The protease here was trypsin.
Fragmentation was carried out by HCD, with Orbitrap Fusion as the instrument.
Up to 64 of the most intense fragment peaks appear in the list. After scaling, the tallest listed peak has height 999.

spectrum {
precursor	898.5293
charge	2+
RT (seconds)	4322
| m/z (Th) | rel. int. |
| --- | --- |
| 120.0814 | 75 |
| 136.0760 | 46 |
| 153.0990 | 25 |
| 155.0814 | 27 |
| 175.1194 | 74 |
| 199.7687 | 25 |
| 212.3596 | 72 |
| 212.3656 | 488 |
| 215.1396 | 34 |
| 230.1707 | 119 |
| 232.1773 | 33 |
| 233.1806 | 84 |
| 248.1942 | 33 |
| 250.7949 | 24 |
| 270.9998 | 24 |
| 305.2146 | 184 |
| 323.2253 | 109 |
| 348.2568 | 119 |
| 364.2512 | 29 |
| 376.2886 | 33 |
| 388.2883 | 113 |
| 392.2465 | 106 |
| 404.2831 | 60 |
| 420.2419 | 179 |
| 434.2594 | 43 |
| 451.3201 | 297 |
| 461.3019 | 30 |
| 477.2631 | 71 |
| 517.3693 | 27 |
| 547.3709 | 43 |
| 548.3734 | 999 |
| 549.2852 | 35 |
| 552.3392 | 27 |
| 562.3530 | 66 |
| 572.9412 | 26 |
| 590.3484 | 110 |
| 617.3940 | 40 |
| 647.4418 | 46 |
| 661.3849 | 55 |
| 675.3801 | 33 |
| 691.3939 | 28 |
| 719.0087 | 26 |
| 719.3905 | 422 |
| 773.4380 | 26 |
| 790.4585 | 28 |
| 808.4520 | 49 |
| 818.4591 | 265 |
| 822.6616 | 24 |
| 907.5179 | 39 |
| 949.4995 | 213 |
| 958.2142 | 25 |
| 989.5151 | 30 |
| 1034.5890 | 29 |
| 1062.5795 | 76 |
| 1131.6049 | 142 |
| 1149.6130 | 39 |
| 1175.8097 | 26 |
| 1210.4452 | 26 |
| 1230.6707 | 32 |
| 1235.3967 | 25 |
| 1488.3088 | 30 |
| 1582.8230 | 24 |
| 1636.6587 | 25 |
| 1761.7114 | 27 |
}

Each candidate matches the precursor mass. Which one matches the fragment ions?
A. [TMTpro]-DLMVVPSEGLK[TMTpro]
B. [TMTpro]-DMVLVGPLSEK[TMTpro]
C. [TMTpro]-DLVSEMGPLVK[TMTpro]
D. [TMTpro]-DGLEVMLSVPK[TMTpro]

The peptide is [TMTpro]-DGLEVMLSVPK[TMTpro] (D).

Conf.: 99%
Fragment annotation: tag ion 305.2146, a1 392.2465, b1 420.2419, y1 451.3201, b2 477.2631, y2 548.3734, a3 562.3530, b3 590.3484, y3 647.4418, a4 691.3939, b4 719.3905, a5 790.4585, b5 818.4591, b6 949.4995, a7 1034.5890, b7 1062.5795, b8-H2O 1131.6049, b8 1149.6130, b9-H2O 1230.6707